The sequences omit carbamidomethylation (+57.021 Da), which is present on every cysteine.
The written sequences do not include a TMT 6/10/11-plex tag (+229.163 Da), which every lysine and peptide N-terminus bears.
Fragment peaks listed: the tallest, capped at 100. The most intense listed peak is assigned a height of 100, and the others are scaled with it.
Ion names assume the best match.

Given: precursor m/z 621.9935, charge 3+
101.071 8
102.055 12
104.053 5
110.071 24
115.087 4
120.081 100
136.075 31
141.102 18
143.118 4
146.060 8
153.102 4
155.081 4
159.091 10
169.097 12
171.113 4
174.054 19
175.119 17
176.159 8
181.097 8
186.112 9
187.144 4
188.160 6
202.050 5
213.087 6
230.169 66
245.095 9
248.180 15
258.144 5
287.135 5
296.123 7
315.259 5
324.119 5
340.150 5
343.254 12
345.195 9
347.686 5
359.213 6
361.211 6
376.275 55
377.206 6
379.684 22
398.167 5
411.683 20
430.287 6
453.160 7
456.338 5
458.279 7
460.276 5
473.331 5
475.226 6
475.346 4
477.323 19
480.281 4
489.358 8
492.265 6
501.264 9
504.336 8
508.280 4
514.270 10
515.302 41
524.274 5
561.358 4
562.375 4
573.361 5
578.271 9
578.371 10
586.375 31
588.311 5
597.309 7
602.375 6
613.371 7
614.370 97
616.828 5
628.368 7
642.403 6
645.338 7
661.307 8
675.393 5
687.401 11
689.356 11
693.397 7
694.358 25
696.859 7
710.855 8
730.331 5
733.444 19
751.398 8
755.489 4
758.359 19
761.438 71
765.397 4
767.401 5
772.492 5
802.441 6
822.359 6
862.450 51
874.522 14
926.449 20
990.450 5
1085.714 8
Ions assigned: [(175.119, "y1"), (578.271, "y5"), (822.359, "y7"), (411.683, "y7^2+"), (990.450, "y9"), (345.195, "b1"), (458.279, "b2"), (515.302, "b3"), (614.370, "b4"), (761.438, "b5"), (874.522, "b6"), (514.270, "y5-64"), (661.307, "y6-64"), (758.359, "y7-64"), (379.684, "y7-64^2+"), (926.449, "y9-64"), (430.287, "a2"), (586.375, "a4"), (733.444, "a5"), (101.071, "imm(Q)"), (104.053, "imm(M)"), (120.081, "imm(F)"), (230.169, "whole tag")]
Best candidate: DLGVFIPAPM(+15.99)AQGM(+15.99)R
Assignment confidence: 0.99
Modified residues: oxidation on M10 and oxidation on M14
Molecular formula: C79[13C]4H135N20[15N]O23S2
Theoretical neutral mass: 1862.9586 Da
Error: +0.1 ppm
Taxon: Homo sapiens
Precursor neutral mass: 1862.959 Da

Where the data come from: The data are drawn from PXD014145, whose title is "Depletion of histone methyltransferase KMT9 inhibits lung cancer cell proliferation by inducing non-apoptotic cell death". The origin of the sample is Homo sapiens. Recorded for this sample: strain: A549; material: cells; time: 3 days after transfection; medium: DMEM with 10% fetal calf serum; mixed conditions: siControl and siKMT9alpha knock-down, 4 replicates each. The sample was digested using trypsin. Fragmentation was carried out by HCD, with Q Exactive as the instrument.